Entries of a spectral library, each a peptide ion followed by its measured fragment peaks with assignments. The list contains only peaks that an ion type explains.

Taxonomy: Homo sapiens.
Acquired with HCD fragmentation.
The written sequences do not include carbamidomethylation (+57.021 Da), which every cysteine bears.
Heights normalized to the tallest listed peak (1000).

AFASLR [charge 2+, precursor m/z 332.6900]
120.0816|801 <imm(F)>
158.0934|49 <y1-NH3>
173.1293|17 <SL-CO internal>
175.1198|206 <y1>
191.1189|564 <a2>
201.1237|19 <SL internal>
219.1144|116 <b2>
271.1765|84 <y2-NH3>
288.2041|51 <y2>
358.2083|16 <y3-NH3>
375.2369|195 <y3>
428.2625|93 <y4-H2O>
429.2519|46 <y4-NH3>
446.2745|1000 <y4>
593.3453|77 <y5>
Conf.: strong, 90%

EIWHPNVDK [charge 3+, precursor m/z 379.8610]
110.0717|156 <imm(H)>
129.1025|123 <y1-H2O>
130.0865|97 <y1-NH3>
147.1129|128 <y1>
159.0918|352 <imm(W)>
215.1395|87 <a2>
262.1403|83 <y2>
286.6561|34 <y5^2>
311.1725|81 <PNV internal>
355.1843|106 <y6^2>
361.2072|45 <y3>
426.1983|129 <PNVD internal>
439.7103|78 <y7-NH3^2>
448.2254|154 <y7^2>
475.2521|57 <y4>
555.2833|44 <y5-NH3>
572.3041|1000 <y5>
709.3615|34 <y6>
Conf.: very strong, 99%

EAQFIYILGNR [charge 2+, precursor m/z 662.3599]
120.0815|120 <imm(F)>
173.0927|41 <a2>
175.1196|63 <y1>
183.0771|75 <b2-H2O>
199.1812|104 <IL-CO internal>
200.1039|64 <AQ internal>
201.0882|34 <b2>
227.1768|32 <IL internal>
276.1355|34 <QF internal>
289.1637|30 <y2>
311.1360|434 <b3-H2O>
329.1468|196 <b3>
346.1843|217 <y3>
347.1754|31 <AQF internal>
442.2397|41 <y4-NH3>
448.2221|34 <a4>
458.2050|169 <b4-H2O>
459.2689|258 <y4>
476.2169|92 <b4>
571.2892|66 <b5-H2O>
572.3550|277 <y5>
718.3951|30 <y6-NH3>
735.4176|1000 <y6>
848.5027|470 <y7>
995.5710|429 <y8>
1123.6300|58 <y9>
Conf.: very strong, 99%

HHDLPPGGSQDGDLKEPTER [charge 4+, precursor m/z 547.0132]
110.0720|96 <imm(H)>
175.1194|96 <y1>
252.1193|44 <b4^2>
253.0940|41 <HD internal>
275.1255|156 <b2>
300.6490|161 <b5^2>
328.1517|67 <EPT internal>
366.1784|59 <HDL internal>
372.1426|186 <b3-H2O>
380.2043|44 <y6^2>
390.1528|229 <b3>
436.7473|113 <y7^2>
475.2435|107 <a4>
485.2279|94 <b4-H2O>
502.2634|485 <y4>
503.2366|1000 <b4>
522.7713|77 <y9^2>
529.2554|139 <y15^3>
542.2238|76 <PGGSQD internal>
561.6054|237 <y16^3>
580.2830|69 <y10^2>
600.2880|50 <b5>
631.3068|283 <y5>
635.8006|60 <y11-NH3^2>
687.8312|42 <y12^2>
716.3434|112 <y13^2>
744.8516|382 <y14^2>
759.4019|143 <y6>
784.3747|79 <y15-H2O^2>
784.8707|101 <y15-NH3^2>
793.3787|843 <y15^2>
872.4873|137 <y7>
1044.5354|127 <y9>
1159.5612|67 <y10>
Conf.: very strong, 99%